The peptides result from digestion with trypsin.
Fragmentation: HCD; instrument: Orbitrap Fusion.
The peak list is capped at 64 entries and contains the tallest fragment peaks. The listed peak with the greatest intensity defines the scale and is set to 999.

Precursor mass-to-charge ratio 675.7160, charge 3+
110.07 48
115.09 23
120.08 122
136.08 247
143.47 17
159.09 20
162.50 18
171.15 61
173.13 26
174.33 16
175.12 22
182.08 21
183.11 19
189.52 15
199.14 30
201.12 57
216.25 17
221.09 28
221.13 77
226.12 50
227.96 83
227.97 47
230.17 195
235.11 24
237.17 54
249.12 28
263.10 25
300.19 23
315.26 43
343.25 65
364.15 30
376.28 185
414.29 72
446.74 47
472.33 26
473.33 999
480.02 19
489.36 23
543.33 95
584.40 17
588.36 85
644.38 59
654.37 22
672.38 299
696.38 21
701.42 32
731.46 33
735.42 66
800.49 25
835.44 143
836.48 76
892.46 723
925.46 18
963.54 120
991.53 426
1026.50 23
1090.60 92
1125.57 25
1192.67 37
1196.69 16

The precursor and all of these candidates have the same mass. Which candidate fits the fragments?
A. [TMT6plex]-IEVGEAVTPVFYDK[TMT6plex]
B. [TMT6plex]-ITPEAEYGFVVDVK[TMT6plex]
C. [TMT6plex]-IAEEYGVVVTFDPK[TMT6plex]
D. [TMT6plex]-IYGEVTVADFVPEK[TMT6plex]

Answer: C

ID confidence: almost certain, 99%
Labelled peaks: 120.08: Imm-F; 136.08: Imm-Y; 171.15: VV-CO internal; 173.13: VT-CO internal; 183.11: VT-H2O internal; 199.14: VV internal; 201.12: VT internal; 221.13: TF-CO internal; 230.17: whole tag; 235.11: FD-CO internal; 237.17: y2(2+); 249.12: TF internal; 263.10: FD internal; 300.19: VVT internal; 315.26: a1; 343.25: b1; 364.15: TFD internal; 376.28: y1; 414.29: b2; 473.33: y2; 543.33: b3; 588.36: y3; 644.38: a4; 654.37: b4-H2O; 672.38: b4; 735.42: y4; 835.44: b5; 836.48: y5; 892.46: b6; 963.54: a7; 991.53: b7; 1090.60: b8